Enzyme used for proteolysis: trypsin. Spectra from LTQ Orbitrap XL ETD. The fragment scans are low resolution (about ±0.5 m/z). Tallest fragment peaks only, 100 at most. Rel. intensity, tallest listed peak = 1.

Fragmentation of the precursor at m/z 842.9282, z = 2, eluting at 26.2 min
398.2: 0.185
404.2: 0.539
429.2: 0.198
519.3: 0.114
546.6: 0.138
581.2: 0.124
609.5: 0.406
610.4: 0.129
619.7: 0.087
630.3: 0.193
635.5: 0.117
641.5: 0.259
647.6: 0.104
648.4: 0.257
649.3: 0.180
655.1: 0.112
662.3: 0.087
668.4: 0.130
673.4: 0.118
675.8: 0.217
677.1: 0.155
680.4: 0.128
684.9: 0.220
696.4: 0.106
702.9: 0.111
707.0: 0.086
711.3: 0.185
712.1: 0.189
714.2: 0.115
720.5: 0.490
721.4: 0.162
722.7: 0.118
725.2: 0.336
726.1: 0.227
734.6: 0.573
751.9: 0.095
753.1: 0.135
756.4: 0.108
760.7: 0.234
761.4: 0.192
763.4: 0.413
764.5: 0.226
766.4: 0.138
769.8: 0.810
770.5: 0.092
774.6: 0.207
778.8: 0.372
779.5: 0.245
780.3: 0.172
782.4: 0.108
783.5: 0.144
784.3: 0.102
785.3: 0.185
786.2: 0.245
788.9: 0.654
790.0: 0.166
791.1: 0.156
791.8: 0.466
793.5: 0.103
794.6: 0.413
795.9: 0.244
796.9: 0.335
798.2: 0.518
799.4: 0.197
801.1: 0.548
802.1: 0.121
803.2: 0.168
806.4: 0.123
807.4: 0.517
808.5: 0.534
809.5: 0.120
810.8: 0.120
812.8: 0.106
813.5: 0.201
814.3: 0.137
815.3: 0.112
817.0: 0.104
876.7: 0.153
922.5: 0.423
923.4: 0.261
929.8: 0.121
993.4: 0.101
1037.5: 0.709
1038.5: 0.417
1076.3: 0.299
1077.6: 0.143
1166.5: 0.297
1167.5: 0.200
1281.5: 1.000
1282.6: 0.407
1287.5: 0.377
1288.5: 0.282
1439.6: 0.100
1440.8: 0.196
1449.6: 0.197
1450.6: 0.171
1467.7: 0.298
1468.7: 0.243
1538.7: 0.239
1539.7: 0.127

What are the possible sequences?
{"LKRPNPSEDEDSVAK": 0.99}

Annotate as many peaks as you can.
[(398.2, "b3"), (404.2, "y4"), (519.3, "y5"), (609.5, "b5"), (610.4, "b5 13C"), (630.3, "y6-H2O"), (648.4, "y6"), (734.6, "b13^2+"), (763.4, "y7"), (764.5, "y7 13C"), (793.5, "b7"), (922.5, "b8"), (923.4, "b8 13C"), (1037.5, "b9"), (1038.5, "b9 13C"), (1076.3, "y10"), (1166.5, "b10"), (1167.5, "b10 13C"), (1281.5, "b11"), (1282.6, "b11 13C"), (1287.5, "y12"), (1288.5, "y12 13C"), (1467.7, "b13"), (1468.7, "b13 13C"), (1538.7, "b14"), (1539.7, "b14 13C")]

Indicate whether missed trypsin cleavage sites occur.
1 left uncut: after K2.

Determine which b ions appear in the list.
b3, b5, b7, b8, b9, b10, b11, b13 and b14.

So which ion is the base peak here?
The signal at m/z 1281.5 corresponds to b11, namely the first 11 residues (LKRPNPSEDED), charge 1+.

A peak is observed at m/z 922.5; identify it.
mz=922.5; ion=b8; description=the first 8 residues (LKRPNPSE), charge 1+